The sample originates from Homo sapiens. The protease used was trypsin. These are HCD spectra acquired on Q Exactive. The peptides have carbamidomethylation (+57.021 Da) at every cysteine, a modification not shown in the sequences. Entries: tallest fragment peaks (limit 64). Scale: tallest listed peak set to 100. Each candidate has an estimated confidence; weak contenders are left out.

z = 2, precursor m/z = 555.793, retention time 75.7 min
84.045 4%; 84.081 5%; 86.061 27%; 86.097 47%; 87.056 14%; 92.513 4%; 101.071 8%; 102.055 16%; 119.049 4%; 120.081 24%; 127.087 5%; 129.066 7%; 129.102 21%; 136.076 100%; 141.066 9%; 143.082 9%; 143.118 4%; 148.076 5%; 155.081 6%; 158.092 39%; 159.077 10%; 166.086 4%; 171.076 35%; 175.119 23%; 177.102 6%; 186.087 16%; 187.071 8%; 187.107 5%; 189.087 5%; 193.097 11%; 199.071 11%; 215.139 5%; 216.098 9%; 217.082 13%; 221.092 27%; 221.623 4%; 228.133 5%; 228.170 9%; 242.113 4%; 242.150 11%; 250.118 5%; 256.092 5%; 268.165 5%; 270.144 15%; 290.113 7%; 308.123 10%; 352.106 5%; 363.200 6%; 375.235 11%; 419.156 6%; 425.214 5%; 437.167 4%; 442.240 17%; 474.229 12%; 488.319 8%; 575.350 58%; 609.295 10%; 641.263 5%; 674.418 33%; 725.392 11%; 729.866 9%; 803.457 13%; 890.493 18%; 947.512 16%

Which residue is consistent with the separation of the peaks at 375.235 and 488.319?
A difference of 113.084 is observed; it matches leucine or isoleucine (L/I), residue mass 113.084.

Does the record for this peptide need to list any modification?
No, none to report.

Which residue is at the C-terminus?
Arginine [R].

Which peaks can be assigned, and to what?
* 175.119 = y_1 +R
* 375.235 = y_3 +SL
* 488.319 = y_4 +L
* 575.350 = y_5 +S
* 674.418 = y_6 +V
* 803.457 = y_7 +E
* 890.493 = y_8 +S
* 947.512 = y_9 +G
* 221.092 = b_2 +YG
* 308.123 = b_3 +S
* 437.167 = b_4 +E
* 158.092 = y_1-NH3
* 290.113 = b_3-H2O
* 419.156 = b_4-H2O
* 193.097 = a_2
* 187.107 = int(VS)
* 189.087 = int(SE-CO)
* 199.071 = int(SE-H2O)
* 217.082 = int(SE)
* 84.045 = imm. E-H2O
* 86.097 = imm. L/I
* 102.055 = imm. E
* 136.076 = imm. Y

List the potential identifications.
YGSEVSLSLR
Confidence in the match: secure